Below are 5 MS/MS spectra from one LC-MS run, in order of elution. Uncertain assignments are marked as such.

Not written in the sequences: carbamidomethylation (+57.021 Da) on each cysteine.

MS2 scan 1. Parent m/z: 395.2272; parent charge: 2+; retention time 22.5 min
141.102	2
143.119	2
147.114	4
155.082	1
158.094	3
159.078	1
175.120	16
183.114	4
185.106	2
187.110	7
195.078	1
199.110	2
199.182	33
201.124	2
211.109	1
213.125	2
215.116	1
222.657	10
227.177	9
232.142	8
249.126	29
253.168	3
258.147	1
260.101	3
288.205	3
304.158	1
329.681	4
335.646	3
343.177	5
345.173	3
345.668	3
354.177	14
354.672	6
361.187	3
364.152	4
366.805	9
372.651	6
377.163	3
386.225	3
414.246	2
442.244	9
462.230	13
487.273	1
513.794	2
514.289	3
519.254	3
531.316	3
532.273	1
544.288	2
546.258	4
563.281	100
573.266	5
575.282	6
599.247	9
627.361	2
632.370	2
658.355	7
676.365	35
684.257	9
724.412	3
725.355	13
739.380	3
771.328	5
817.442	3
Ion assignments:
m/z 158.094: y(1)-NH3+
m/z 175.120: y(1)+
m/z 199.182: a(2)+
m/z 215.116: y(2)-NH3+
m/z 227.177: b(2)+
m/z 232.142: y(2)+
m/z 329.681: y(6)-H2O++
m/z 343.177: y(3)-H2O+
m/z 361.187: y(3)+
m/z 386.225: prec-H2O++
m/z 462.230: y(4)+
m/z 546.258: y(5)-NH3+
m/z 563.281: y(5)+
m/z 658.355: y(6)-H2O+
m/z 676.365: y(6)+
Call: ILTTEGR (high, 98%)

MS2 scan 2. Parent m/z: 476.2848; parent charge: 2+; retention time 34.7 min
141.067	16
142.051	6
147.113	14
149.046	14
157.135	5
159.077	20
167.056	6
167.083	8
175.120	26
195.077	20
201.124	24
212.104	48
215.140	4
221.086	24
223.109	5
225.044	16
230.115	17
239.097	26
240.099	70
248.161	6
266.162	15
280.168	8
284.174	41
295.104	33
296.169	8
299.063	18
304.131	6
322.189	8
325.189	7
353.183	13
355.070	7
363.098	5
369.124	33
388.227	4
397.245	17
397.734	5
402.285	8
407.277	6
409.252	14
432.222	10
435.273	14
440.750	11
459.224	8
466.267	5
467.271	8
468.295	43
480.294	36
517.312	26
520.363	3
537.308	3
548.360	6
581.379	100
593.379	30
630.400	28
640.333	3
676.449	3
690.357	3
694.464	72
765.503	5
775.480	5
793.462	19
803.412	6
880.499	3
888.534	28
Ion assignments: -
Call: unassigned

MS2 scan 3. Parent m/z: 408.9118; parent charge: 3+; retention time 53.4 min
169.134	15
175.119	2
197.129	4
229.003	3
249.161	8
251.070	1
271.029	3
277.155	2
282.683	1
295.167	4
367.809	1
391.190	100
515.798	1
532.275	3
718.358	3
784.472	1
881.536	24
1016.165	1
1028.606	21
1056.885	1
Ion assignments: -
Call: none found

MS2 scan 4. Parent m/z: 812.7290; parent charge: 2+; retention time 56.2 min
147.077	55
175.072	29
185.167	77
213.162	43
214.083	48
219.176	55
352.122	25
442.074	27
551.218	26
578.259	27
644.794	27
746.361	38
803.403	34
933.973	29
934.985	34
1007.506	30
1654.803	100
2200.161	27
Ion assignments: -
Call: no reliable match

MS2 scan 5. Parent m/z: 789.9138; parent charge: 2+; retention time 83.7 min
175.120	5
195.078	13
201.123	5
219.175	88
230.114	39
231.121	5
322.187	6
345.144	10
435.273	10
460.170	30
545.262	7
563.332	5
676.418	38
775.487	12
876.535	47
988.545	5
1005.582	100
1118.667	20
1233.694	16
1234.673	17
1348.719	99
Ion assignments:
m/z 175.120: y(1)+
m/z 676.418: y(6)+
m/z 775.487: y(7)+
m/z 1233.694: y(11)+
m/z 1348.719: y(12)+
Call: MVDLESEVPPLPPR (fairly high, 90%)
Apparently also in the isolation window: TQDDIETVLQLFR (2+), giving b(2)+ 230.114, y(2)+ 322.187, b(3)+ 345.144, y(3)+ 435.273, b(4)+ 460.170, y(4)+ 563.332, y(7)+ 876.535, y(8)+ 1005.582, y(9)+ 1118.667

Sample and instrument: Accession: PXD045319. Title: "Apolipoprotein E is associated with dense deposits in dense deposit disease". Organism of origin: Homo sapiens. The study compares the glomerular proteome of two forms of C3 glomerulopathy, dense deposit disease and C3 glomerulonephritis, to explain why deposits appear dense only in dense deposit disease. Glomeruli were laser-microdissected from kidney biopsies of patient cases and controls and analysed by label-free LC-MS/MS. Sample details: material: laser-microdissected glomeruli (FFPE kidney biopsy); clinical group: C3 glomerulonephritis. Proteins were proteolysed with trypsin.